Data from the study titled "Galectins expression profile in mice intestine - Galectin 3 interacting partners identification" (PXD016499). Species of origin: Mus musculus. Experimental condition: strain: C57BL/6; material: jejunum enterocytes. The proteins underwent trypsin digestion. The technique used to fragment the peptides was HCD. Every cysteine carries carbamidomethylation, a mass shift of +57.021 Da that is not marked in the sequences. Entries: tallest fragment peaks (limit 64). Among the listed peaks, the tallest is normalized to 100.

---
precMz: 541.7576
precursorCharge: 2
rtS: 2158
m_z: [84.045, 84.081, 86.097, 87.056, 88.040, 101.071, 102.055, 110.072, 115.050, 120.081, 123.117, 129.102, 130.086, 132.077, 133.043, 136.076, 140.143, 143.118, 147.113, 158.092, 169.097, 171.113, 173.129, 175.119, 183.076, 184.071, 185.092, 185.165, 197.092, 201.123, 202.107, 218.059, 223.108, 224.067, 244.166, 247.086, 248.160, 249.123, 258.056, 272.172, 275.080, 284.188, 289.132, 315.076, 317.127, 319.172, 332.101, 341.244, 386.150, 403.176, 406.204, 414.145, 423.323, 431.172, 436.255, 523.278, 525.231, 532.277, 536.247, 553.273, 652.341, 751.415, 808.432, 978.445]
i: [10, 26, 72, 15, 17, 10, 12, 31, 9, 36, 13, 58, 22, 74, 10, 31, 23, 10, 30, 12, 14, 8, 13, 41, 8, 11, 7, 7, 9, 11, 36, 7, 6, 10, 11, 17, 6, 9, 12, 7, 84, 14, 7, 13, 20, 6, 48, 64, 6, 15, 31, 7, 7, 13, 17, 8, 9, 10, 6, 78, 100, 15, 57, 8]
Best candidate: NCGVVFSSGR
Certainty: 99%
Modifications: only the fixed ones
Theoretical neutral mass: 1081.4975 Da
Explained intensity: 45%
Cleavages seen: 7 of 9
Taxon: Mus musculus
Identified fragments: {"87.06": "a1", "120.08": "F immonium", "133.04": "C(cam) immonium", "158.09": "y1-NH3", "175.12": "y1", "218.06": "internal CG", "247.09": "a2", "258.06": "b2-NH3", "275.08": "b2", "315.08": "b3-NH3", "317.13": "internal CGV", "319.17": "y3", "332.10": "b3", "403.18": "a4", "406.20": "y4", "414.15": "b4-NH3", "431.17": "b4", "536.25": "y5-NH3", "553.27": "y5", "652.34": "y6", "751.42": "y7", "808.43": "y8"}